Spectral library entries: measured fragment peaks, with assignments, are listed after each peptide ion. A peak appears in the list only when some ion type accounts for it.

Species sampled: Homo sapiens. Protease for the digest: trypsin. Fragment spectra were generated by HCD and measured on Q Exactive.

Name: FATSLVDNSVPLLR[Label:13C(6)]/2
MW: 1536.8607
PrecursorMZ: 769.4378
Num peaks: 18
120.081 64 Imm-F
173.129 39 internal SL-CO
181.139 22 y(1)
191.118 30 a(2)
201.124 33 internal SL
219.113 38 b(2)
284.161 22 internal SVP
320.161 13 b(3)
389.181 15 b(4)-H2O
487.334 16 y(4)-NH3
504.360 90 y(4)
603.428 12 y(5)
690.457 12 y(6)
804.503 36 y(7)
919.532 100 y(8)
1018.599 95 y(9)
1131.693 28 y(10)
1218.707 29 y(11)
Estimated probability: 99%

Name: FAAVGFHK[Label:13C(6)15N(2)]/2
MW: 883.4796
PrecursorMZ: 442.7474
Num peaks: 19
110.072 20 Imm-H
120.081 100 Imm-F
137.117 4 y(1)-H2O
143.118 6 internal AV-CO
155.127 4 y(1)
171.113 2 internal AV
191.118 39 a(2)
219.113 30 b(2)
274.175 9 y(2)-H2O
285.136 2 internal FH
290.150 9 b(3)
292.186 20 y(2)
342.157 4 internal GFH
369.213 2 y(7)^2+
439.255 3 y(3)
496.276 16 y(4)
595.346 12 y(5)
666.382 28 y(6)
737.418 15 y(7)
Estimated probability: 99%

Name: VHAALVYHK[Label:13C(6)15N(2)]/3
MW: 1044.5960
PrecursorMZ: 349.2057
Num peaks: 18
110.072 100 Imm-H
136.076 37 Imm-Y
137.116 17 y(1)-H2O
143.082 10 internal AA
155.126 15 y(1)
209.103 15 internal HA
237.135 28 b(2)
274.175 19 y(2)-H2O
280.140 12 internal HAA
292.187 27 y(2)
301.131 54 internal YH
308.172 27 b(3)
316.185 11 y(8)^3+
379.208 31 b(4)
393.225 21 internal HAAL
455.249 41 y(3)
492.291 34 b(5)
554.312 20 y(4)
Estimated probability: 99%

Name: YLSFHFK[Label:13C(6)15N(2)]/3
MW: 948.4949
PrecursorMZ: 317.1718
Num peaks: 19
110.072 20 Imm-H
120.081 15 Imm-F
136.076 100 Imm-Y
137.117 5 y(1)-H2O
155.127 5 y(1)
220.131 3 y(3)^2+
249.161 7 a(2)
257.140 8 internal FH-CO
285.135 17 internal FH
293.665 3 y(4)^2+
302.195 10 y(2)
337.182 4 y(5)^2+
354.156 6 internal SFH-H2O
372.168 11 internal SFH
432.203 3 internal FHF
439.255 14 y(3)
519.237 2 internal SFHF
586.322 6 y(4)
673.356 14 y(5)
Estimated probability: 99%

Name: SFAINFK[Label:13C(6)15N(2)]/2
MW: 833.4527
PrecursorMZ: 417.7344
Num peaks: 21
120.081 35 Imm-F
137.117 6 y(1)-H2O
155.127 6 y(1)
157.134 6 internal AI-CO
185.129 7 internal AI
200.140 14 internal IN-CO
207.113 100 a(2)
228.135 7 internal IN
234.124 6 internal NF-CO
235.108 12 b(2)
262.119 2 internal NF
284.187 2 y(2)-H2O
299.172 15 internal AIN
302.196 13 y(2)
306.145 2 b(3)
399.212 5 y(3)-NH3
446.238 2 internal FAIN
529.323 11 y(4)
583.338 3 y(5)-NH3
600.361 39 y(5)
747.429 2 y(6)
Estimated probability: 99%